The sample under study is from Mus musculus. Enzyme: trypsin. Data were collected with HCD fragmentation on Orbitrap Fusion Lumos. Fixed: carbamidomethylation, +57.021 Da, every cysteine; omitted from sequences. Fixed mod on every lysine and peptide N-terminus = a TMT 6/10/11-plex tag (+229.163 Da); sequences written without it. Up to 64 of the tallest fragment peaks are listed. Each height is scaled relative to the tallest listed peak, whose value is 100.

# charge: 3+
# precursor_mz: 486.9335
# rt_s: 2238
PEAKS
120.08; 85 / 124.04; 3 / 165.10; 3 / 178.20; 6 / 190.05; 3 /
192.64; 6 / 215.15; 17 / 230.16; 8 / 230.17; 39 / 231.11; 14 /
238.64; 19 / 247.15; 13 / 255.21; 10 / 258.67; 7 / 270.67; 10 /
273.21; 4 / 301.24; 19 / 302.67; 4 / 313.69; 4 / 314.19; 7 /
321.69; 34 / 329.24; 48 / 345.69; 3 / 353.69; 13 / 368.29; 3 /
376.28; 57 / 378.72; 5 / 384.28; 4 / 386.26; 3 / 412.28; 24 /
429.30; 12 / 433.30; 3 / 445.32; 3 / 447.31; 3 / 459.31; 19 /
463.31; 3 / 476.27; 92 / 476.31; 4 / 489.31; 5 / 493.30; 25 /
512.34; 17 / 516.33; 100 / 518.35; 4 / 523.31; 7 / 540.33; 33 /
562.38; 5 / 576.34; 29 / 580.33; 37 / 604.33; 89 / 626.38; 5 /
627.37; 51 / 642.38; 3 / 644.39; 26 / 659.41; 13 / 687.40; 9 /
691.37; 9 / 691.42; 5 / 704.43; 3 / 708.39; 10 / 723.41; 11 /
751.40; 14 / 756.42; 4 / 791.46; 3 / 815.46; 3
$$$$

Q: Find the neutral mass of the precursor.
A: Subtract 1.00728 from the m/z and multiply the result by 3: 1457.779 Da.

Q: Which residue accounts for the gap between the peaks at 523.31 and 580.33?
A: The separation is 57.02, consistent with glycine (G) at residue mass 57.02.

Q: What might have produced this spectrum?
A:
1. VM[Oxidation]QFQGM[Oxidation]K | 0.99

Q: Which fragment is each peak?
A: y1 at 376.28; y2 at 523.31; y3 at 580.33; y4 at 708.39; b1 at 329.24; b2 at 476.27; b3 at 604.33; b4 at 751.40; y2-CH4SO at 459.31; y3-CH4SO at 516.33; y4-CH4SO at 644.39; y4-NH3 at 691.37; y5-CH4SO at 791.46; b2-CH4SO at 412.28; b3-CH4SO at 540.33; b4-CH4SO at 687.40; b5-CH4SO at 815.46; a1 at 301.24; a3 at 576.34; a4 at 723.41; imm(F) at 120.08; tag ion at 230.17

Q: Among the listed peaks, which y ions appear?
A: y1, y2, y3 and y4.